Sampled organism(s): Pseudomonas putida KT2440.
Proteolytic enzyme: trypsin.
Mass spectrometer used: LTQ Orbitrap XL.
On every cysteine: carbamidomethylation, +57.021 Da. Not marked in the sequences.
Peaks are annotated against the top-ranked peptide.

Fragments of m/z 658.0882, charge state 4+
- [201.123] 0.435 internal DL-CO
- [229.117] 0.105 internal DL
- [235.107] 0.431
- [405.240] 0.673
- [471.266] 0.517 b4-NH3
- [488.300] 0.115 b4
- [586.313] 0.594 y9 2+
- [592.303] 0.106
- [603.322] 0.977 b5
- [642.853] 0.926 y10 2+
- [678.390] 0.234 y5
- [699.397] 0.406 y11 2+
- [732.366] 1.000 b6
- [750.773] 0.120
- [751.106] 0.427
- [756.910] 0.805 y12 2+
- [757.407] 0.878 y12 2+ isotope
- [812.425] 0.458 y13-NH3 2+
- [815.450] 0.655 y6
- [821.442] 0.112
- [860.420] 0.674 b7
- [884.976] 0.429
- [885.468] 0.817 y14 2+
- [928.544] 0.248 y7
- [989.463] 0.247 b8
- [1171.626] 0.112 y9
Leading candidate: LRFADEQEQDLLNELHLDFKR
Assignment confidence: 99%
PTMs: none | Chemical formula: C116H181N33O37 | Error: -2.2 ppm | Bond coverage: 12 of 20 | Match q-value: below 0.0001 | Stretches of unproven order: L1-A4, N13-E14, L17-R21